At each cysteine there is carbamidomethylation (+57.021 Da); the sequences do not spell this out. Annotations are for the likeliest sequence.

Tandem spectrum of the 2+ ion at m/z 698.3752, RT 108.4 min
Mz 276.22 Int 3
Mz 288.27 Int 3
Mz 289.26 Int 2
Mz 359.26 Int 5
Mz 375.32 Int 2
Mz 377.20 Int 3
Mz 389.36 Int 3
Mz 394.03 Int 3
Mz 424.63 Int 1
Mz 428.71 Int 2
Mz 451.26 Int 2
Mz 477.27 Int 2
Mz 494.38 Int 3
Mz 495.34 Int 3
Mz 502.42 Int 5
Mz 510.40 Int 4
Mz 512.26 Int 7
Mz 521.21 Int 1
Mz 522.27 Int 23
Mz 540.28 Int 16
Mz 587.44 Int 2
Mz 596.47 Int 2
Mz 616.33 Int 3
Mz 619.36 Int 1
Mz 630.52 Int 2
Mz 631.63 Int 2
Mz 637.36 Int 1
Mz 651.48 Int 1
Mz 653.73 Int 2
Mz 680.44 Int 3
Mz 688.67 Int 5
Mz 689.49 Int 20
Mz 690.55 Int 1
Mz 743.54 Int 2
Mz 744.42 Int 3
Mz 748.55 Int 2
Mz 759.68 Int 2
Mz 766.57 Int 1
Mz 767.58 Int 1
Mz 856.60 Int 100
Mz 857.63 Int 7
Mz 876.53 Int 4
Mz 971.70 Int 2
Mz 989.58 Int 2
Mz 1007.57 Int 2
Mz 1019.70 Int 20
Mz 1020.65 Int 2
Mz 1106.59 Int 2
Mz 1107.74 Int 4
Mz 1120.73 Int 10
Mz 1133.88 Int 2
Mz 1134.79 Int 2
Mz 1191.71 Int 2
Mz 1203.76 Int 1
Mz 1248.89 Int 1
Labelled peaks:
359.26,b4-H2O
377.20,b4
389.36,y3
502.42,y4
510.40,y8++
512.26,a5
522.27,b5-H2O
540.28,b5
596.47,y10++
637.36,b6
680.44,a7
688.67,y5
689.49,precursor-H2O++
759.68,y6
856.60,y7
857.63,y7 isotope
876.53,b8-H2O
989.58,b9-H2O
1007.57,b9
1019.70,y8
1020.65,y8 isotope
1120.73,y9
Likeliest peptide: FGATYPAWLITR [very high, 99%]
PTMs: none
Calculated mass: 1394.7347 Da
Protein match: Polyketide biosynthesis cytochrome P450 PksS (pksS, O31785)
Observed mass: 1394.736 Da
Residues whose order the peaks leave open: F1-G2, I10-R12

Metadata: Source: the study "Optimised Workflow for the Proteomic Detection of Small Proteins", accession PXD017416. The biological material was derived from Bacillus subtilis subsp. subtilis str. 168. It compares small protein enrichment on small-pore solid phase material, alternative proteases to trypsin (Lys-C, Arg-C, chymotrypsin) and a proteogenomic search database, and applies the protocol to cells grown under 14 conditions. Sample details: strain: 168 trp+; material: cells; extract: trypsin digest; method: LTQ Orbitrap Elite, CID. Proteins were digested with trypsin. Peptide fragmentation: CID. Fragment tolerance: 0.5 m/z.